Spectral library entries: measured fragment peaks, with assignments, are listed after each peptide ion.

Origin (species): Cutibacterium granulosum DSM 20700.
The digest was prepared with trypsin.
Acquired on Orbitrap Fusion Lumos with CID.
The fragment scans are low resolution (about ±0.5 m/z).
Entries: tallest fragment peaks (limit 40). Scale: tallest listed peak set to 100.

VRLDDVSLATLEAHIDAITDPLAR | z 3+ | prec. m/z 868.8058
456.33 100 y4
457.26 26 y4 13C
484.38 7 b4
563.30 6
571.35 7 y5
599.34 18 b5
600.24 6 b5 13C
648.22 7
672.40 10 y6
673.63 9
681.38 5 b6-NH3
752.51 8
761.11 16 b14(2+)
785.53 8 y7 or b7
817.64 15 b15(2+)
818.61 7
856.46 11 y8
904.74 9
910.87 7
967.50 7
970.89 5
971.60 30 y9
972.56 19 y9 13C
973.52 11
1003.85 9 y19(2+)
1018.20 7
1035.71 6
1075.42 36 b20(2+)
1076.18 35
1084.70 17 y10
1085.76 12 y10 13C
1086.59 5
1180.66 5
1221.80 7 y11
1222.82 6 y11 13C
1312.91 8 b12
1313.80 8 b12 13C
1314.80 7
1383.78 7 b13
1384.81 13
Estimated confidence: 99%

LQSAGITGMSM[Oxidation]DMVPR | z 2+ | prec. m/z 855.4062
272.15 47 y2
327.16 14
371.23 24 y3
412.14 15
502.27 14 y4
552.49 14 b6-H2O
570.40 21 b6
594.45 21
612.43 14
653.41 24 b7-H2O
671.40 18 b7
734.85 15 y14(2+)
764.36 14 y6
787.42 64
788.56 15
793.32 15
797.51 16
798.41 16
823.45 28
827.48 16
837.57 53
838.51 17
841.50 13 b9-H2O
846.35 30 prec-H2O(2+)
982.43 15 y8
1020.67 25
1039.54 88 y9
1040.60 25 y9 13C
1121.69 27
1122.57 16
1140.56 100 y10
1141.58 51 y10 13C
1305.76 14
1310.67 34 y12
1311.64 14 y12 13C
1339.60 13 b13
1421.66 13 b14-NH3
1438.75 51 b14
1439.69 21 b14 13C
1468.72 20 y14
Estimated confidence: 90%
Alternatives: LQSAGITGM[Oxidation]SMDMVPR (prob. 5%)

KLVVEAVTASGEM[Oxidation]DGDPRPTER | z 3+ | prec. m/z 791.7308
378.36 100 y6(2+)
440.34 12 b4
502.28 10 y4
503.24 12
569.07 10
581.31 14
592.49 10
728.39 12
731.99 9 y13(2+)
739.60 17 b7
755.48 47 y6
756.47 34
757.36 8
761.40 11
764.97 8
768.50 8
770.54 17
771.50 14
773.70 8
774.67 19
775.59 10
780.12 14
783.03 10
818.00 8 y15(2+)
840.47 8 b8
903.39 15 y17(2+)
927.48 9 y8
939.73 8
967.58 10 y18(2+)
1016.98 9 y19(2+)
1017.59 14
1066.78 27 y20(2+)
1067.75 13
1074.78 18
1123.17 17 y21(2+)
1124.22 11
1447.95 12
1618.86 41 b16
1619.88 52
1620.88 25
Estimated confidence: 99%